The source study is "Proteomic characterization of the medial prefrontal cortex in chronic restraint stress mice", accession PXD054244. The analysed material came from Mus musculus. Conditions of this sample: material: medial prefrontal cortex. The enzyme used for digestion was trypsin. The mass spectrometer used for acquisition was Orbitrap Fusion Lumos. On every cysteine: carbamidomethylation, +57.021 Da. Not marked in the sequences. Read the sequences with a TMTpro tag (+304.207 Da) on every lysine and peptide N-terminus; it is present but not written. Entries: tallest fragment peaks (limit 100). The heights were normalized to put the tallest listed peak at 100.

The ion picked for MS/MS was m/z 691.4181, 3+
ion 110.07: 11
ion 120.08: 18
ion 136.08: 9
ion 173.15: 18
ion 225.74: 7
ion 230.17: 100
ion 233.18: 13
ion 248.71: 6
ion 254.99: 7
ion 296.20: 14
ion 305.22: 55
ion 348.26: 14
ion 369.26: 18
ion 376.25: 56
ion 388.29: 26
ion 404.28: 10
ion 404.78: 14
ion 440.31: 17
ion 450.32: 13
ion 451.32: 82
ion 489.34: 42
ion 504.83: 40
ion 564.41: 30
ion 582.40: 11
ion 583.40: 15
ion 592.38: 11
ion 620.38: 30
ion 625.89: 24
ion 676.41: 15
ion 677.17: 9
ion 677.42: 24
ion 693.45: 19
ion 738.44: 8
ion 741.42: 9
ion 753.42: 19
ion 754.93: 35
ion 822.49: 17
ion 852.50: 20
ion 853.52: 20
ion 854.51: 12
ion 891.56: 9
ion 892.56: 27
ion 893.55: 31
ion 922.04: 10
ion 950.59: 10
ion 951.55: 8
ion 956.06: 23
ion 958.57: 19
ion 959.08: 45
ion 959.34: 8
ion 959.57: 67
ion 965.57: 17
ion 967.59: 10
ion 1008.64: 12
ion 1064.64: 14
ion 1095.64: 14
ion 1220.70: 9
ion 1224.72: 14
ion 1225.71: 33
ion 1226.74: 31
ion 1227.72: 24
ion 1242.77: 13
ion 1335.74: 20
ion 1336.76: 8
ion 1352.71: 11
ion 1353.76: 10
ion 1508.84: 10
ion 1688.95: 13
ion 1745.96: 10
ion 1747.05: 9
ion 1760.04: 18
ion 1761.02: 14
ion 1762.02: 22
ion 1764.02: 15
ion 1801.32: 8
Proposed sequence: KAAELEEELK 0.90
Modified residues: only the fixed ones; Molecular formula: C74[13C]21H161N15[15N]6O28; Calculated mass: 2071.2347 Da; Cleavages seen: 8 of 9; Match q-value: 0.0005; Measured neutral mass: 2071.232 Da
Fragment ions:
cleaved tag 305.22
b1(2+) 369.26
b2(2+) 404.78
b3(2+) 440.31
y1 451.32
b4(2+) 504.83
y2 564.41
b6(2+) 625.89
y3 693.45
b8(2+) 754.93
y4 822.49
b4 1008.64
y9 1335.74
b8 1508.84